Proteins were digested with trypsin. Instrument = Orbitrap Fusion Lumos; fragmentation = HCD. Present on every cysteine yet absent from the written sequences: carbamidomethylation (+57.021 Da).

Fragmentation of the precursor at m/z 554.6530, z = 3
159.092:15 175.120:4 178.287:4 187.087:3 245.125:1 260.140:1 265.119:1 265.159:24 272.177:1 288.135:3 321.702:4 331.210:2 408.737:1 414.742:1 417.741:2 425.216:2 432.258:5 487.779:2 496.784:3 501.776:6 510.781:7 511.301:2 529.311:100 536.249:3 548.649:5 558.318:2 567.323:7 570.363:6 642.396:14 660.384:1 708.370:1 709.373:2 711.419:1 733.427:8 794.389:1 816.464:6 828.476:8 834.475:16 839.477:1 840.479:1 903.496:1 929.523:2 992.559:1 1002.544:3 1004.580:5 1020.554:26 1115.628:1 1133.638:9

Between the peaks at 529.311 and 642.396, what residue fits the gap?
For a gap of 113.085, the match is leucine or isoleucine (L/I), with residue mass 113.084.

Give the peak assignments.
175.120 (y1+), 331.210 (y3+), 432.258 (y4+), 529.311 (y5+), 265.159 (y5++), 642.396 (y6+), 321.702 (y6++), 828.476 (y7+), 414.742 (y7++), 929.523 (y8+), 570.363 (b6+), 733.427 (b7+), 834.475 (b8+), 417.741 (b8++), 1020.554 (b9+), 510.781 (b9++), 1133.638 (b10+), 567.323 (b10++), 511.301 (y5-H2O+), 816.464 (b8-H2O+), 408.737 (b8-H2O++), 1002.544 (b9-H2O+), 501.776 (b9-H2O++), 1115.628 (b10-H2O+), 558.318 (b10-H2O++), 992.559 (a9+), 548.649 (prec-H2O+++), 260.140 (int(TW-CO)), 265.119 (int(YT)), 288.135 (int(TW)), 159.092 (Imm-W)

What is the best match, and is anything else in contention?
KLASGLYTWLPTGVR
Estimated probability: 99%

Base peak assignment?
The identity of the m/z 529.311 peak is y5+: the last 5 residues (PTGVR), charge 1+.

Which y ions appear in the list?
y1, y3, y4, y5, y6, y7 and y8.